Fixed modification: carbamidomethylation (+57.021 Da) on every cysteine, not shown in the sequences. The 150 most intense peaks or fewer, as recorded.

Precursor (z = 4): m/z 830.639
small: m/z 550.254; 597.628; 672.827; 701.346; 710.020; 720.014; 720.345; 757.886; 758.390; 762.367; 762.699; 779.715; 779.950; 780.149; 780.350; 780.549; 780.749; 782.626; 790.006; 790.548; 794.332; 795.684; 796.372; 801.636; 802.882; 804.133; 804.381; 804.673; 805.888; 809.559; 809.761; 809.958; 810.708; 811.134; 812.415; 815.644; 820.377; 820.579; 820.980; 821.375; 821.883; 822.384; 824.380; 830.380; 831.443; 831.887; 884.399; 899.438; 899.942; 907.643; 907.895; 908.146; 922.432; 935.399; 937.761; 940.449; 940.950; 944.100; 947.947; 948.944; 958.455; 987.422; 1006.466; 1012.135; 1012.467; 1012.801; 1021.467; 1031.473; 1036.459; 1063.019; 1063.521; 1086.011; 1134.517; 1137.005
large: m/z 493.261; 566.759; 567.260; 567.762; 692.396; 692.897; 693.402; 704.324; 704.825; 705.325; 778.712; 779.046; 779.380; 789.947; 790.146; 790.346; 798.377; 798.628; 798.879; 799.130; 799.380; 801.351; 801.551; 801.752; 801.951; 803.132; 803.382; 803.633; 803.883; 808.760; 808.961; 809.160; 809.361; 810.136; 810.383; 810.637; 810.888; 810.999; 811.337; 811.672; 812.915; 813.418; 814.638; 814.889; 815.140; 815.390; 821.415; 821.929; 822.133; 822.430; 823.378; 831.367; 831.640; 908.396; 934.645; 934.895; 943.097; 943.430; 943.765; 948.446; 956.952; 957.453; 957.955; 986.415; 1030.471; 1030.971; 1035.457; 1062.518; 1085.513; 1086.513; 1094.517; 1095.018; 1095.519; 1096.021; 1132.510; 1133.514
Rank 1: ERPGSTGEGDLVSLRENDM(ox)KPPDNTDSASTK
Certainty: 90%
Modifications: oxidation on M19; Monoisotopic mass: 3318.5270 Da; Matched intensity: 54%; Backbone bonds with an ion: 11 of 30; Protein's organism: Mus musculus; Observed mass: 3318.527 Da; Order not fixed by the main ion series: P3-D10, V12-N17, P22-D23, N24-D26, S27-K31
Ion assignments:
493.261  y5
550.254  b11++
566.759  y11++
567.260  y11++ isotope
567.762  y11++ 2nd isotope
704.324  y13++
704.825  y13++ isotope
705.325  y13++ 2nd isotope
762.367  b21+++
762.699  b21+++ isotope
778.712  y21+++
779.046  y21+++ isotope
779.380  y21+++ 2nd isotope
779.715  y21+++ 3rd isotope
798.377  y30++++
798.628  y30++++ isotope
798.879  y30++++ 2nd isotope
799.130  y30++++ 3rd isotope
814.638  prec-CH4SO++++
814.889  prec-CH4SO++++ isotope
815.140  prec-CH4SO++++ 2nd isotope
815.390  prec-CH4SO++++ 3rd isotope
823.378  y8
824.380  y8 isotope
899.438  b17++
899.942  b17++ isotope
943.097  b26+++
943.430  b26+++ isotope
943.765  b26+++ 2nd isotope
944.100  b26+++ 3rd isotope
947.947  b18-H2O++
948.446  b18-H2O++ isotope
948.944  b18-H2O++ 2nd isotope
956.952  b18++
957.453  b18++ isotope
957.955  b18++ 2nd isotope
958.455  b18++ 3rd isotope
986.415  b10
987.422  b10 isotope
1012.135  y29+++
1012.467  y29+++ isotope
1012.801  y29+++ 2nd isotope
1021.467  b19-H2O++
1030.471  b19++
1030.971  b19++ isotope
1031.473  b19++ 2nd isotope
1035.457  y10
1036.459  y10 isotope
1085.513  b20-H2O++
1086.011  b20-H2O++ isotope
1086.513  b20-H2O++ 2nd isotope
1094.517  b20++
1095.018  b20++ isotope
1095.519  b20++ 2nd isotope
1096.021  b20++ 3rd isotope
1132.510  y11
1133.514  y11 isotope
1134.517  y11 2nd isotope

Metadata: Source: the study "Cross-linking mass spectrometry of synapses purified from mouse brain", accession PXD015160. The specimen is from Mus musculus. Sample details: material: hippocampal synaptosomes; treatment: DSSO cross-linking. The peptides come from proteins digested with trypsin. Fragmentation by CID; spectra measured on LTQ Orbitrap.